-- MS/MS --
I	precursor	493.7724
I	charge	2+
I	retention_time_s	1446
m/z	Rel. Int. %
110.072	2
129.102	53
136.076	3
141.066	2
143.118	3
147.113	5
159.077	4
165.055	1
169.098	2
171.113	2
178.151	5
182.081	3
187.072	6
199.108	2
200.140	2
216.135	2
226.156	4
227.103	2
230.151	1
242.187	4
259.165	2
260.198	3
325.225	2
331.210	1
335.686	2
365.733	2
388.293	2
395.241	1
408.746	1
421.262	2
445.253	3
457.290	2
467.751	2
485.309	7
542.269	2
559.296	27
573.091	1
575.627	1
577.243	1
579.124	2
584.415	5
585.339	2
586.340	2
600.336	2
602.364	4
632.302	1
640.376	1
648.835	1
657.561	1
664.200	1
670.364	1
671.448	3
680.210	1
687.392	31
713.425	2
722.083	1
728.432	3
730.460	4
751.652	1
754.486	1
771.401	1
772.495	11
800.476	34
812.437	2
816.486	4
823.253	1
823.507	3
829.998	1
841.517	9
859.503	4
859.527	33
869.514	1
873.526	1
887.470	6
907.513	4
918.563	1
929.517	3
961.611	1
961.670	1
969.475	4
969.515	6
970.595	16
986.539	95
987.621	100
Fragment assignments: 331.210: y(3) +RGV, 445.253: y(4) +N, 559.296: y(5) +N, 687.392: y(6) +K, 800.476: y(7) +L, 929.517: y(8) +E, 187.072: b(2) +GE, 812.437: b(7), 542.269: y(5)-NH3, 670.364: y(6)-NH3, 335.686: y(6)-NH3++, 159.077: a(2), 986.539: p
Proposed peptides:
1) GELKNNRGV - 99%
Formula: C40H71N15O14
Theoretical neutral mass: 985.5305 Da
Share of listed intensity explained: 36%
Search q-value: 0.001
Stretches of unproven order: G8-V9

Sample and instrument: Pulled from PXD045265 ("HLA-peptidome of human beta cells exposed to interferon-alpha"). Species of origin: Homo sapiens. HLA-I immunoprecipitation with W6/32 antibody, peptides eluted in 10% acetic acid, fractionated by RP-HPLC (odd/even pools), analysed on Ultimate 3000 RSLCnano with Fusion Lumos, C18 column, DDA, label-free. Conditions of this sample: strain: ECN90 beta-cell line; material: pancreatic beta cells; treatment: interferon-alpha; fraction: odd HPLC fractions pool. Enzyme field: none; sample not digested.